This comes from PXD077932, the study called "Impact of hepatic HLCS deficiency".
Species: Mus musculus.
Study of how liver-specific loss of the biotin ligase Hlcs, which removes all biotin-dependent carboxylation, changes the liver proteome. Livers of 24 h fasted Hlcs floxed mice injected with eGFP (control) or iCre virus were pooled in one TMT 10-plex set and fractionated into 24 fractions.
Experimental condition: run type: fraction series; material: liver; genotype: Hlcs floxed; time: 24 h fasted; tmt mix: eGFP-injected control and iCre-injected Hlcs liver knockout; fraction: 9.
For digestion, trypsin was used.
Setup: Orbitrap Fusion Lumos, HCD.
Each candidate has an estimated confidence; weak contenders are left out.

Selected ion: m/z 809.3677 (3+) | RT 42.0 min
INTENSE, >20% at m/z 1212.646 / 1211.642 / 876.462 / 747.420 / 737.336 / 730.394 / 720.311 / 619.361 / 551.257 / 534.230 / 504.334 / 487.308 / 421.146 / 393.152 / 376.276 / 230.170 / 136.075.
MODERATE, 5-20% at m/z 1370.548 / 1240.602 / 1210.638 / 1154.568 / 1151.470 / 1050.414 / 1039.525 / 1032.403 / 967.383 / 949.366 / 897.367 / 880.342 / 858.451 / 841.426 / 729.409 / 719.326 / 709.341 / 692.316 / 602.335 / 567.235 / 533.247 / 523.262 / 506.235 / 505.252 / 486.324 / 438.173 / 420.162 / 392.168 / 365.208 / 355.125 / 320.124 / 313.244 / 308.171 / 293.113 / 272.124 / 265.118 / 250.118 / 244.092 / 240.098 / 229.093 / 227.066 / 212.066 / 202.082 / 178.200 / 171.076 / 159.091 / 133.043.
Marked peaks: 376.276 [y_1 +K[TMT6plex]], 504.334 [y_2 +Q], 619.361 [y_3 +D], 747.420 [y_4 +Q], 876.462 [y_5 +E], 1039.525 [y_6 +Y], 1240.602 [y_8 +SN], 244.092 [b_2 +QD], 438.173 [b_4 +GH], 551.257 [b_5 +L], 737.336 [b_6 +W], 897.367 [b_7 +C[Carbamidomethyl]], 486.324 [y_2-H2O], 487.308 [y_2-NH3], 602.335 [y_3-NH3], 729.409 [y_4-H2O], 730.394 [y_4-NH3], 365.208 [y_4-H2O^2], 858.451 [y_5-H2O], 227.066 [b_2-NH3], 420.162 [b_4-H2O], 421.146 [b_4-NH3], 533.247 [b_5-H2O], 534.230 [b_5-NH3], 719.326 [b_6-H2O], 720.311 [b_6-NH3], 880.342 [b_7-NH3], 1370.548 [b_12-NH3], 523.262 [a_5], 709.341 [a_6], 202.082 [SN internal], 265.118 [YE-CO internal], 293.113 [YE internal], 308.171 [GHL internal], 133.043 [Imm-C(cam)], 136.075 [Imm-Y], 159.091 [Imm-W], 230.170 [whole tag]
Putative IDs: {"QDGHLWC[Carbamidomethyl]STTSNYEQDQK[TMT6plex]": 0.99}
Elemental formula: C99[13C]4H153N28[15N]O37S
Calculated monoisotopic mass: 2425.0807 Da
Error: +0.2 ppm
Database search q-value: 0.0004
Neutral mass: 2425.081 Da